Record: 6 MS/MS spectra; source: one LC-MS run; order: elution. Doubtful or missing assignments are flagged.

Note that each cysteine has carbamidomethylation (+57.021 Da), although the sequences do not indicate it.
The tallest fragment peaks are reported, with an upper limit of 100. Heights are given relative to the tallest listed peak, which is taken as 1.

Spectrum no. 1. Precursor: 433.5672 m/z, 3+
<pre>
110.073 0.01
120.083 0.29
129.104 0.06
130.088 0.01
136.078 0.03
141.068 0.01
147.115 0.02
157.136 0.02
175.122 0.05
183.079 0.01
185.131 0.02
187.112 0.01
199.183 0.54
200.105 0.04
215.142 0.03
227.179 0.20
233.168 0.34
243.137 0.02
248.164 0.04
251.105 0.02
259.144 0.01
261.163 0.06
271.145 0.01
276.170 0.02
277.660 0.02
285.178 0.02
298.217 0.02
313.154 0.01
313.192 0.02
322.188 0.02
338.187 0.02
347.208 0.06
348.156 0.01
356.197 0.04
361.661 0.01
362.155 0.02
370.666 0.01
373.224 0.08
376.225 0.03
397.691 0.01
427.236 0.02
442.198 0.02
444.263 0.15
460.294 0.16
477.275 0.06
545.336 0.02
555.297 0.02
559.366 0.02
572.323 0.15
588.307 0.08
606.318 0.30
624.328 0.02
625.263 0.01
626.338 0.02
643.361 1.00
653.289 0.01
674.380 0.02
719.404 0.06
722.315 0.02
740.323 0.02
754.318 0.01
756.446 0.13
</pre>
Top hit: IAHGCNSVLATR, 90%
Peak labels: 460.294 y4 | 347.208 y3 | 175.122 y1 | 722.315 b7-H2O | 185.131 b2 | 740.323 b7 | 559.366 y5 | 322.188 b3 | 157.136 a2 | 276.170 y2 | 362.155 b7-NH3 2+ | 110.073 imm(H) | 259.144 y2-NH3 | 361.661 b7-H2O 2+ | 370.666 b7 2+ | 653.289 b6

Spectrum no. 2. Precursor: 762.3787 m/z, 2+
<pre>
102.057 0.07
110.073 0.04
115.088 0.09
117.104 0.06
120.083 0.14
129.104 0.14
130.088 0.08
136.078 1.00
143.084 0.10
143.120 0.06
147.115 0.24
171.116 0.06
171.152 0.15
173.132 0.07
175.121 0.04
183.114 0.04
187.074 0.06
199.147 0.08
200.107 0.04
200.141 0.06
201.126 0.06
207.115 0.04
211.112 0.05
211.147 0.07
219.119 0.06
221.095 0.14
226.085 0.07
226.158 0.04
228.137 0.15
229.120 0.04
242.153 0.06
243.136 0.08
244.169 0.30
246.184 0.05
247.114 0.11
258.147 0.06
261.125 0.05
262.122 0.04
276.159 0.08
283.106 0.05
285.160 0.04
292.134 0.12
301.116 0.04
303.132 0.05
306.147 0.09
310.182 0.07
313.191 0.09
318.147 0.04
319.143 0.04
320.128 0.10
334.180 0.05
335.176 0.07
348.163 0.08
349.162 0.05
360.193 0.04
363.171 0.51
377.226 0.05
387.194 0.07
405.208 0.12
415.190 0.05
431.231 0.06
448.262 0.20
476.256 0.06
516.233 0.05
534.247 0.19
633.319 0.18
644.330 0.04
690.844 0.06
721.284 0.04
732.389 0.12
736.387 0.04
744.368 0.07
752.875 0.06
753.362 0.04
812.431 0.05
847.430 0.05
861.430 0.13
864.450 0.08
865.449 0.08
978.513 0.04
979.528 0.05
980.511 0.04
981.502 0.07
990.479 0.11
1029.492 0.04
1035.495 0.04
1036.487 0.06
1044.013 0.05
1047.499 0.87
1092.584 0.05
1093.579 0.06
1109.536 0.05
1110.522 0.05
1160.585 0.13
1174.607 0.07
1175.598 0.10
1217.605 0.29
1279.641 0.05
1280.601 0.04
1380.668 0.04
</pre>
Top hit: AAYGIGEEVVEEEK via the M+1 peak, 99%
Peak labels: 136.078 imm(Y) | 1047.499 y9 | 363.171 b4 | 1217.605 y11 | 147.115 y1 | 448.262 a5 | 534.247 y4 | 633.319 y5 | 228.137 GIG internal | 171.152 VV-CO internal | 221.095 YG internal | 129.104 y1-H2O | 1160.585 y10 | 861.430 y7 | 292.134 AYG internal | 732.389 y6 | 990.479 y8 | 143.084 b2 | 306.147 b3 | 115.088 a2 | 199.147 VV internal | 130.088 y1-NH3 | 276.159 y2 | 335.176 a4 | 387.194 y3-H2O | 102.057 imm(E) | 476.256 b5 | 143.120 GI-CO internal | 752.875 prec-H2O 2+ | 187.074 GE internal | 171.116 GI internal | 690.844 y12 2+ | 258.147 y2-H2O | 201.126 EV-CO internal | 415.190 GEEV internal | 334.180 YGI internal | 211.112 EV-H2O internal | 516.233 y4-H2O | 1380.668 y12 | 229.120 EV internal | 1029.492 y9-H2O | 753.362 prec-NH3 2+

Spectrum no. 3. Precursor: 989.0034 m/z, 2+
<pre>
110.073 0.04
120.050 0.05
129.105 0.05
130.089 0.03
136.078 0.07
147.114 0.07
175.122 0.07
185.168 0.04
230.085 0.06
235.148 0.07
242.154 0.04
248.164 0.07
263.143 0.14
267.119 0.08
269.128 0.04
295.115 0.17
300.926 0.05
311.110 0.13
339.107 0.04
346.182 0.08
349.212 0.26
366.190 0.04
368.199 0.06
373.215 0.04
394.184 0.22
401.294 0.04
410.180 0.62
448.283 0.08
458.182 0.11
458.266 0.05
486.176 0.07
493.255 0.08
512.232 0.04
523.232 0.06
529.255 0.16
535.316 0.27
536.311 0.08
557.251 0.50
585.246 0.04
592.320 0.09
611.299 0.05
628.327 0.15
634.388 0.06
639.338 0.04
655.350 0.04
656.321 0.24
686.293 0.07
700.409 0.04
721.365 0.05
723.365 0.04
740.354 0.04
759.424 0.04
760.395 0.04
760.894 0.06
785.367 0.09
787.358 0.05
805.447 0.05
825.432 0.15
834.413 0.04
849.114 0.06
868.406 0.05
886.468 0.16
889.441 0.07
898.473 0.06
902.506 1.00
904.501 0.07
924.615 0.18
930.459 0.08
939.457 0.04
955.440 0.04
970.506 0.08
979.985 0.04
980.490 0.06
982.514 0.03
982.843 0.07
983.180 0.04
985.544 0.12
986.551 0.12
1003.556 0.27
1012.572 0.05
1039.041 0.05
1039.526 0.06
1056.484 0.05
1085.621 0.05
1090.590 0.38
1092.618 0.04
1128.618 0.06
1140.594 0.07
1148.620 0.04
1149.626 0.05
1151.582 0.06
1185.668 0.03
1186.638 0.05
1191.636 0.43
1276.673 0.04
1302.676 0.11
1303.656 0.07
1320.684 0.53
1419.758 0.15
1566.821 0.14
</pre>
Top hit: VYM(ox)FVETSTPGNVSVTTK via the M+1 peak, 99%
Peak labels: 902.506 y9 | 410.180 b3 | 1320.684 y13 | 557.251 b4 | 1191.636 y12 | 1090.590 y11 | 1003.556 y10 | 535.316 y5 | 349.212 y3 | 656.321 b5 | 394.184 M(ox)FV internal | 295.115 M(ox)F internal | 529.255 a4 | 628.327 a5 | 1419.758 y14 | 1566.821 y15 | 263.143 b2 | 311.110 YM(ox) internal | 986.551 y10-H2O isotope | 985.544 y10-H2O | 458.182 YM(ox)F internal | 1302.676 y13-H2O | 785.367 b6 | 592.320 b5-CH4SO | 346.182 b3-CH4SO | 448.283 y4 | 267.119 M(ox)F-CO internal | 493.255 b4-CH4SO | 930.459 y17-NH3 2+ | 1303.656 y13-NH3 | 136.078 imm(Y) | 147.114 y1 | 248.164 y2 | 235.148 a2 | 980.490 prec-NH3 2+ isotope | 634.388 y6 | 368.199 PGNV internal | 523.232 M(ox)FVE internal | 129.105 y1-H2O | 721.365 b6-CH4SO | 868.406 b7-H2O | 805.447 y8 | 1056.484 b9-H2O | 955.440 b8-H2O | 979.985 prec-NH3 2+ | 269.128 PGN internal | 130.089 y1-NH3

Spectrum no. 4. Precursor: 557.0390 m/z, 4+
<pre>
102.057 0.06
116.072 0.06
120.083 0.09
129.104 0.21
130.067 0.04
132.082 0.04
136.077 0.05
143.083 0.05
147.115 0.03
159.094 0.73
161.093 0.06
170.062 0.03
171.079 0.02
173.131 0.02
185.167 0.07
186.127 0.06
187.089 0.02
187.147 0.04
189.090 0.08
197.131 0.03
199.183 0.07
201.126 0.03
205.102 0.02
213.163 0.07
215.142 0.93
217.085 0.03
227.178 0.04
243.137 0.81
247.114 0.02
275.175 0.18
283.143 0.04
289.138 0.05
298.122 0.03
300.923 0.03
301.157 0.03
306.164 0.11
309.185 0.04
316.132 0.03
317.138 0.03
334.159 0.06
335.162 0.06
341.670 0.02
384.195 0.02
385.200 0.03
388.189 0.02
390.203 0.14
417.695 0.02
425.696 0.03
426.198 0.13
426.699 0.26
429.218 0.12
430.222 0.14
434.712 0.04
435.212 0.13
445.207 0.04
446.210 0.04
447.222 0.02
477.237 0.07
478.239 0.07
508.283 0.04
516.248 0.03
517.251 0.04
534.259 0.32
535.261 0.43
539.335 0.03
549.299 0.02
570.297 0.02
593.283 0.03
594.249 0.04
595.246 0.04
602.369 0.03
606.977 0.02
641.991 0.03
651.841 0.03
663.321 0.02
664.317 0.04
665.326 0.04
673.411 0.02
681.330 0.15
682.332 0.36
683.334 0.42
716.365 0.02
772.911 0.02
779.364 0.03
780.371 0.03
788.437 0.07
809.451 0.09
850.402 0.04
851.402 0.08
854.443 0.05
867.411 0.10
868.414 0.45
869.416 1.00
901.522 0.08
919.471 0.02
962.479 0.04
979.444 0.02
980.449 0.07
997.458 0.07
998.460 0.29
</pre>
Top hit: STLSEYLEHASIEEKPYTK, 70%
Peak labels: 129.104 y1-H2O | 189.090 b2 | 116.072 y2-NH3 2+ | 102.057 imm(E) | 161.093 a2 | 136.077 imm(Y) | 854.443 y14 2+ | 508.283 y4 | 962.479 y16 2+ | 641.991 y16 3+ | 651.841 y11 2+ | 147.115 y1 | 716.365 y12 2+ | 772.911 y13 2+ | 171.079 b2-H2O

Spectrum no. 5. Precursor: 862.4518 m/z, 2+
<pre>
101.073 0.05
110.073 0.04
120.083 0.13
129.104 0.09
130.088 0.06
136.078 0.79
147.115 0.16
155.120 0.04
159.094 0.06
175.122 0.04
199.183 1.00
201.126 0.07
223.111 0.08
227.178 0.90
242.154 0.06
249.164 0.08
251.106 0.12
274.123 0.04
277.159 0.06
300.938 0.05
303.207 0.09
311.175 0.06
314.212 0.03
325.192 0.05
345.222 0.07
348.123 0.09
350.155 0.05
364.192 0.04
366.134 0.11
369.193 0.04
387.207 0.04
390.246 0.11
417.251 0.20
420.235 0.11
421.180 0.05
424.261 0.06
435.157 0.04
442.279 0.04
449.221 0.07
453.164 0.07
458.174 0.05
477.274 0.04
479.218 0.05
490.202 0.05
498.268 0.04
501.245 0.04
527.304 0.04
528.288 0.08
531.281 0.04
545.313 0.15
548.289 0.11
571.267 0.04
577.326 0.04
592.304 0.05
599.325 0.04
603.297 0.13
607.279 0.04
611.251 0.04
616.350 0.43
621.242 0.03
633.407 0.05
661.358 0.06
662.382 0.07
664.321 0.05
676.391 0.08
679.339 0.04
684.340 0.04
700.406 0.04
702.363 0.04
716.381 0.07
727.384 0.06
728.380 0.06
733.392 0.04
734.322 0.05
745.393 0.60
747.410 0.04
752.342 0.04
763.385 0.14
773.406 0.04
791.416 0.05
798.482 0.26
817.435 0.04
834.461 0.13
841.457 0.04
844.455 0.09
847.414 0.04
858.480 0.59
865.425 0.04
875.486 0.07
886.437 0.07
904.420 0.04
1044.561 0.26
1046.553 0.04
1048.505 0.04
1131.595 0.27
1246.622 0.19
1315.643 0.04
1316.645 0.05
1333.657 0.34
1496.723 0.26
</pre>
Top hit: LLYSDSWLEAQNGVK via the M+1 peak, 99%
Peak labels: 199.183 a2 | 227.178 b2 | 136.078 imm(Y) | 745.393 y7 | 858.480 y8 | 616.350 y6 | 1333.657 y12 | 1131.595 y10 | 1044.561 y9 | 1496.723 y13 | 417.251 y4 | 1246.622 y11 | 147.115 y1 | 545.313 y5 | 251.106 YS internal | 366.134 YSD internal | 390.246 b3 | 129.104 y1-H2O | 303.207 y3 | 348.123 YSD-H2O internal | 223.111 YS-CO internal | 249.164 LY-CO internal | 528.288 y5-NH3 | 453.164 YSDS internal | 130.088 y1-NH3 | 277.159 LY internal | 159.094 imm(W) | 727.384 y7-H2O | 592.304 b5 | 479.218 LYSD internal | 101.073 imm(Q) | 1316.645 y12-H2O isotope | 274.123 SW internal | 387.207 SWL internal | 1315.643 y12-H2O | 599.325 y6-NH3 | 847.414 b7-H2O | 841.457 y8-NH3 | 679.339 b6 | 477.274 b4 | 364.192 y7-H2O 2+ | 865.425 b7

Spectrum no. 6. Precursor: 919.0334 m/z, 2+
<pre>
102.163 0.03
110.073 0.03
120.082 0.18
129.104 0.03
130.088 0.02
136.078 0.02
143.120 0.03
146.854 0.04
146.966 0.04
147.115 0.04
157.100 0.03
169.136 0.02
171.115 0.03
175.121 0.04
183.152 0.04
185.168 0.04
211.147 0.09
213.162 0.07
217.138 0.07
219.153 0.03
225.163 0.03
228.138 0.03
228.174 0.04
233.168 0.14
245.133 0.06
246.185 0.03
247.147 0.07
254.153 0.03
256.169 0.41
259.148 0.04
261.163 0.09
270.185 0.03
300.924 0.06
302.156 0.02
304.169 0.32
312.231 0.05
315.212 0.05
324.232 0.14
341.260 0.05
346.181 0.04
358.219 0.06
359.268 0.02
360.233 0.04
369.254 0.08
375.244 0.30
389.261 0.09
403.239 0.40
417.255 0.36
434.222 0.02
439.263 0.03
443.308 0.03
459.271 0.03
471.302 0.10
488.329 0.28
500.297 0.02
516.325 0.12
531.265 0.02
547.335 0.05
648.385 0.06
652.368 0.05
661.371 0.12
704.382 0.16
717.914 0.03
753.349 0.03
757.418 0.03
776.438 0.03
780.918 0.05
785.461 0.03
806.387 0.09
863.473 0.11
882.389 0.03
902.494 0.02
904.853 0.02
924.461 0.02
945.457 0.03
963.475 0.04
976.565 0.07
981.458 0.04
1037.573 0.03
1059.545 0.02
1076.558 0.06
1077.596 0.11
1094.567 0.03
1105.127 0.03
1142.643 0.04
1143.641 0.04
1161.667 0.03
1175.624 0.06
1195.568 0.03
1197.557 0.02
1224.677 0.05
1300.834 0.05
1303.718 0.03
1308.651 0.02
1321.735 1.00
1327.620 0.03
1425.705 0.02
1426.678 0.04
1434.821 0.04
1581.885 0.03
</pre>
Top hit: VGVFIPFTLSQTGMLVK, 99%
Peak labels: 1321.735 y12 | 256.169 b3 | 403.239 b4 | 417.255 GVFI internal | 304.169 GVF internal | 375.244 a4 | 488.329 a5 | 120.082 imm(F) | 233.168 FI-CO internal | 516.325 b5 | 661.371 y12 2+ | 1077.596 y10 | 863.473 y8 | 211.147 IP internal | 261.163 FI internal | 217.138 PF-CO internal | 213.162 LV internal | 976.565 y9 | 247.147 VF internal | 648.385 y6 | 245.133 PF internal | 358.219 FIP internal | 1224.677 y11 | 341.260 y3-H2O | 652.368 y12-H2O 2+ | 547.335 y5 | 360.233 VFI internal | 147.115 y1 | 1434.821 y13 | 346.181 PFT internal | 183.152 IP-CO internal | 185.168 LV-CO internal | 228.174 a3 | 717.914 y13 2+ | 157.100 b2 | 776.438 y7 | 1303.718 y12-H2O | 129.104 a2 | 246.185 y2 | 219.153 VF-CO internal | 1581.885 y14 | 130.088 y1-NH3 | 359.268 y3 | 302.156 GML internal

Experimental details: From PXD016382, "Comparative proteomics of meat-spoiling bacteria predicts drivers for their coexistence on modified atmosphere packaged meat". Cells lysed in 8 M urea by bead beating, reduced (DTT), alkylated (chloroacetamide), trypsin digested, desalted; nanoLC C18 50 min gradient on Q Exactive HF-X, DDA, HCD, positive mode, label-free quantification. Conditions of this sample: material: bacterial cells; medium: meat simulation medium; time: exponential growth phase. The peptides come from proteins digested with trypsin. Run on Q Exactive HF-X, fragmented with HCD.